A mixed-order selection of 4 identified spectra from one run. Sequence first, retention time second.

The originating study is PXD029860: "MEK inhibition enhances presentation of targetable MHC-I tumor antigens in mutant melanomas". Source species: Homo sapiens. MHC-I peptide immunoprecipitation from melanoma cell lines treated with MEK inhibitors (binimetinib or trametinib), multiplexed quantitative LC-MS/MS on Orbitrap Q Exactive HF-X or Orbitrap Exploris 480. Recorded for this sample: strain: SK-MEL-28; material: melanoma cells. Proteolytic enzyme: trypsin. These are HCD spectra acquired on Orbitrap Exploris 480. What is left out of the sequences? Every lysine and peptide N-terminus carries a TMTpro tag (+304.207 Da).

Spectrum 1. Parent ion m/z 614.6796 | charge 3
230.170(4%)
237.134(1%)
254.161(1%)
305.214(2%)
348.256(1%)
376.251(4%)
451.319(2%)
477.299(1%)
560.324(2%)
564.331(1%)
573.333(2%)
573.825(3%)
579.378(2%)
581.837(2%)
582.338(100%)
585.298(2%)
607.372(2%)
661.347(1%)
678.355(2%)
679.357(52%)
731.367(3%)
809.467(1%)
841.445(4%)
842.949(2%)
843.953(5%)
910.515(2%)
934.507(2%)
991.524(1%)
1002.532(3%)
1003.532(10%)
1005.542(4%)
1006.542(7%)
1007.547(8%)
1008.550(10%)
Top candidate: ATSDPRTTEQK
Confidence: 99%
Marked peaks:
m/z 451.319: y1
m/z 579.378: y2
m/z 809.467: y4
m/z 910.515: y5
m/z 582.338: y7++
m/z 376.251: b1
m/z 477.299: b2
m/z 564.331: b3
m/z 679.357: b4
m/z 573.333: y7-H2O++
m/z 573.825: y7-NH3++
m/z 661.347: b4-H2O
m/z 348.256: a1
m/z 254.161: int. PR
m/z 585.298: int. PRTTE
m/z 305.214: whole tag
Elution time: 38.7 minutes

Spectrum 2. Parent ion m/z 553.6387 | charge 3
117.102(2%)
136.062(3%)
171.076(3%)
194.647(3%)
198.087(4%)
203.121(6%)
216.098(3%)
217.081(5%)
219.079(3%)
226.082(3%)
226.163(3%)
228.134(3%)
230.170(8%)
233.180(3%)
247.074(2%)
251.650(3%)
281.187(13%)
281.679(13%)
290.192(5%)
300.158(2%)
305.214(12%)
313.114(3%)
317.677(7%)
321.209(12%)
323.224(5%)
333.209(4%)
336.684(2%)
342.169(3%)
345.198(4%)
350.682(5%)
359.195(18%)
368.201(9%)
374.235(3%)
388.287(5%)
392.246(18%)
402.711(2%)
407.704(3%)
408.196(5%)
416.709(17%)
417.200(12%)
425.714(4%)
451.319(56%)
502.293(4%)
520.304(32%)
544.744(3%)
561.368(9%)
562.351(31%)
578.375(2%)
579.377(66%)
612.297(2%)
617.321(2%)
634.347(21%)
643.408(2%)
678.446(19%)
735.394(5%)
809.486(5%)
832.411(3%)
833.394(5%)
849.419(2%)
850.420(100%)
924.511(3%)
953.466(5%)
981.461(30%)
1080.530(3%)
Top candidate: SQNTDMVQK
Confidence: 99%
Marked peaks:
m/z 451.319: y1
m/z 226.163: y1++
m/z 579.377: y2
m/z 290.192: y2++
m/z 678.446: y3
m/z 809.486: y4
m/z 924.511: y5
m/z 392.246: b1
m/z 520.304: b2
m/z 634.347: b3
m/z 735.394: b4
m/z 850.420: b5
m/z 981.461: b6
m/z 1080.530: b7
m/z 561.368: y2-H2O
m/z 562.351: y2-NH3
m/z 281.679: y2-NH3++
m/z 502.293: b2-H2O
m/z 617.321: b3-NH3
m/z 832.411: b5-H2O
m/z 833.394: b5-NH3
m/z 953.466: a6
m/z 198.087: int. NT-H2O
m/z 216.098: int. NT
m/z 217.081: int. TD
m/z 219.079: int. DM-CO
m/z 228.134: int. VQ
m/z 247.074: int. DM
m/z 305.214: whole tag
Elution time: 47.0 minutes

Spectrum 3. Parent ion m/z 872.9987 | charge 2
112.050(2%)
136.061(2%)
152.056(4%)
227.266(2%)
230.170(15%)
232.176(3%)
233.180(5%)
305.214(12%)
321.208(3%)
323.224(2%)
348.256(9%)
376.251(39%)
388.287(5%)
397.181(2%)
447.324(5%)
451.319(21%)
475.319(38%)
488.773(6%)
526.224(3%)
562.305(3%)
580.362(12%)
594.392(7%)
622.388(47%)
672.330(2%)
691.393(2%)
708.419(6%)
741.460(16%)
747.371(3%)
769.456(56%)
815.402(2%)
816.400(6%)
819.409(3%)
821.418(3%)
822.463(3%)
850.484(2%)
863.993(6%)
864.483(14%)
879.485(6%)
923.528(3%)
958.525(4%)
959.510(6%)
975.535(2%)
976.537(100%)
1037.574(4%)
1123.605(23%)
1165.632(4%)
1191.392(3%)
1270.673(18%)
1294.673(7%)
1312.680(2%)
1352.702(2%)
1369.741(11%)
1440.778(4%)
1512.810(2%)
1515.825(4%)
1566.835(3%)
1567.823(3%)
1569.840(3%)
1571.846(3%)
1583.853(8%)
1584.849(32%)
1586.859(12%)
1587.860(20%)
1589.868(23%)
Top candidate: AVFFPGNQEK
Confidence: 99%
Marked peaks:
m/z 451.319: y1
m/z 580.362: y2
m/z 708.419: y3
m/z 822.463: y4
m/z 879.485: y5
m/z 976.537: y6
m/z 488.773: y6++
m/z 1123.605: y7
m/z 562.305: y7++
m/z 1270.673: y8
m/z 1369.741: y9
m/z 376.251: b1
m/z 475.319: b2
m/z 622.388: b3
m/z 769.456: b4
m/z 923.528: b6
m/z 1037.574: b7
m/z 1165.632: b8
m/z 1294.673: b9
m/z 691.393: y3-NH3
m/z 958.525: y6-H2O
m/z 959.510: y6-NH3
m/z 348.256: a1
m/z 447.324: a2
m/z 594.392: a3
m/z 741.460: a4
m/z 863.993: parent-H2O++
m/z 864.483: parent-NH3++
m/z 397.181: int. PGNQ
m/z 526.224: int. PGNQE
m/z 305.214: whole tag
Elution time: 68.8 minutes

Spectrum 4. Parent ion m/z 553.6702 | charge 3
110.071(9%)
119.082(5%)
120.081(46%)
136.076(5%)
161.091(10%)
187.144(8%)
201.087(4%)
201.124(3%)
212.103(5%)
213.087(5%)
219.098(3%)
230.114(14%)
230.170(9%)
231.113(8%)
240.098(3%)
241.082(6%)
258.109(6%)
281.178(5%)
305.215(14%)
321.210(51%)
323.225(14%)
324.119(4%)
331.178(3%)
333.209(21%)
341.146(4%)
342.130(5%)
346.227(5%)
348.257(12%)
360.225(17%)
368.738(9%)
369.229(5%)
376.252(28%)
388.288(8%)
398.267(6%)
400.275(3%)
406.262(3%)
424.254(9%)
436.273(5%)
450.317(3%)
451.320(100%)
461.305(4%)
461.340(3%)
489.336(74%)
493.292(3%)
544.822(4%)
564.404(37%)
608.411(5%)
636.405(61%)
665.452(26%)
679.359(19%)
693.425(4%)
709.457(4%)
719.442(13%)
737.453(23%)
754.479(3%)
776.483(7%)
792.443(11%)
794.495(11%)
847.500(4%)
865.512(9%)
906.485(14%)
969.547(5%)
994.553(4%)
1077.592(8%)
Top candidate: AIFTQETIK
Confidence: 99%
Marked peaks:
m/z 451.320: y1
m/z 564.404: y2
m/z 665.452: y3
m/z 794.495: y4
m/z 376.252: b1
m/z 489.336: b2
m/z 636.405: b3
m/z 737.453: b4
m/z 865.512: b5
m/z 994.553: b6
m/z 776.483: y4-H2O
m/z 719.442: b4-H2O
m/z 847.500: b5-H2O
m/z 1077.592: b7-H2O
m/z 348.257: a1
m/z 461.340: a2
m/z 608.411: a3
m/z 709.457: a4
m/z 212.103: int. TQ-H2O
m/z 230.114: int. TQ
m/z 240.098: int. QE-H2O
m/z 258.109: int. QE
m/z 120.081: immonium F
m/z 305.215: whole tag
Elution time: 70.1 minutes